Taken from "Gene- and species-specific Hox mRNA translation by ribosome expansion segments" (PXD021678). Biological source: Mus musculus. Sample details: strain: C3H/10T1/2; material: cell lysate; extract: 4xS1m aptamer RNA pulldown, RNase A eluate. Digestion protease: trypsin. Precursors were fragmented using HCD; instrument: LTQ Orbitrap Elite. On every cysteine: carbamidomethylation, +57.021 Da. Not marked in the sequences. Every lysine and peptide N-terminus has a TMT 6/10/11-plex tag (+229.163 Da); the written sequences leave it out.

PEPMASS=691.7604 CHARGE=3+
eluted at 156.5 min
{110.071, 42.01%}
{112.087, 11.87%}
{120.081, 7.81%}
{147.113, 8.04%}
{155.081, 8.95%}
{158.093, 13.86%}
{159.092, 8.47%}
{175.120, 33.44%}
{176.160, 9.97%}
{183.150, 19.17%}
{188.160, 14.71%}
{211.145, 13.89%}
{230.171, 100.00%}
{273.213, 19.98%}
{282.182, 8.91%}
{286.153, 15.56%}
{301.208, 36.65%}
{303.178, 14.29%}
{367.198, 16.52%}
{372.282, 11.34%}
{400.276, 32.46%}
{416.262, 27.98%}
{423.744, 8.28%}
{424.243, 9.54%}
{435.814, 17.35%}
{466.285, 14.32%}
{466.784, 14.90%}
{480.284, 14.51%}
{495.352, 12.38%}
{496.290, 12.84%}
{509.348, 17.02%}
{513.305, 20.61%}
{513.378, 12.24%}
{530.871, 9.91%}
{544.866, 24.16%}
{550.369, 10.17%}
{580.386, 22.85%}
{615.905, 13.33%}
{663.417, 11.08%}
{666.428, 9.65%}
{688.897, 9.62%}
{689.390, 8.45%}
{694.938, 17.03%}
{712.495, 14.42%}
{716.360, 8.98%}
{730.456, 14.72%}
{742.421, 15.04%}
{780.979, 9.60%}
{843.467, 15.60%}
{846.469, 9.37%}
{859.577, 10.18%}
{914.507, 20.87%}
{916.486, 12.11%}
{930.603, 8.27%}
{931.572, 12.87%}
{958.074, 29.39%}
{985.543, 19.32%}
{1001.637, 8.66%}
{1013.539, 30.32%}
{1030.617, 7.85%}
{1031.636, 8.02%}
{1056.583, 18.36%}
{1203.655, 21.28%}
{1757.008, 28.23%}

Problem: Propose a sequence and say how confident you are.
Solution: AVLKFAAATGATPIAGR, probability 99%

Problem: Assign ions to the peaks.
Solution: immonium R-NH3 (112.087) | immonium F (120.081) | y1-NH3 (158.093) | y1 (175.120) | internal PI-CO (183.150) | internal PI (211.145) | tag ion (230.171) | a1 (273.213) | internal PIA (282.182) | y3-NH3 (286.153) | b1 (301.208) | y3 (303.178) | a2 (372.282) | b2 (400.276) | y4 (416.262) | b4^2+ (435.814) | b3-H2O (495.352) | y5-NH3 (496.290) | b5^2+ (509.348) | b6^2+ (544.866) | b7^2+ (580.386) | b8^2+ (615.905) | b9^2+ (666.428) | b10^2+ (694.938) | b11^2+ (730.456) | y8 (742.421) | b12^2+ (780.979) | y9 (843.467) | y10 (914.507) | y11 (985.543) | y12 (1056.583) | y13 (1203.655)

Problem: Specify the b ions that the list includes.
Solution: b1, b2, b4, b5, b6, b7, b8, b9, b10, b11 and b12.

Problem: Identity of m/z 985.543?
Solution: The peak at m/z 985.543 is assigned to y11, which represents the last 11 residues (AATGATPIAGR), charge 1+.

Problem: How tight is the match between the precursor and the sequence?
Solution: Theoretical m/z = 691.7577, thus error = +3.9 ppm.